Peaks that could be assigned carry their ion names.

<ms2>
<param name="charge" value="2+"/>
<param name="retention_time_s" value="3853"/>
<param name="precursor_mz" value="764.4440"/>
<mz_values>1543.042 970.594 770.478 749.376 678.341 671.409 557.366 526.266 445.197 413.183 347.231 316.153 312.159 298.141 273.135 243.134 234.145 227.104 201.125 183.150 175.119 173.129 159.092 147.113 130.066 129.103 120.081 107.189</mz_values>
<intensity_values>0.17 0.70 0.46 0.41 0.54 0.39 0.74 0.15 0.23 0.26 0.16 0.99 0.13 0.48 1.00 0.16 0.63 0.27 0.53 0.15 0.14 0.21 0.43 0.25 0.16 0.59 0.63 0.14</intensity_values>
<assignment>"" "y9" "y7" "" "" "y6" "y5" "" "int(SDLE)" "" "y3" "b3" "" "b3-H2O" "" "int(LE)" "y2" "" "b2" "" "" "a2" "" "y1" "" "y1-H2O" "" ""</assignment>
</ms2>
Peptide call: ISDLESIVNPILSK (confidence 99%)
Formula: C68H118N16O23
Error: +11.7 ppm
Backbone bonds with an ion: 9 of 13
From protein: Heat shock cognate 70 kDa protein 3 (DDB_G0293674, Q54BE0)
Protein positions: 597-610
Protein's organism: Dictyostelium discoideum
Observed mass: 1526.873 Da

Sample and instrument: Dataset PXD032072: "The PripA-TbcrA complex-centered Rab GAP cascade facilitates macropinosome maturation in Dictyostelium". The sample under study is from Dictyostelium discoideum. Enzyme: trypsin. For these measurements the instrument was Q Exactive and fragmentation was done by HCD.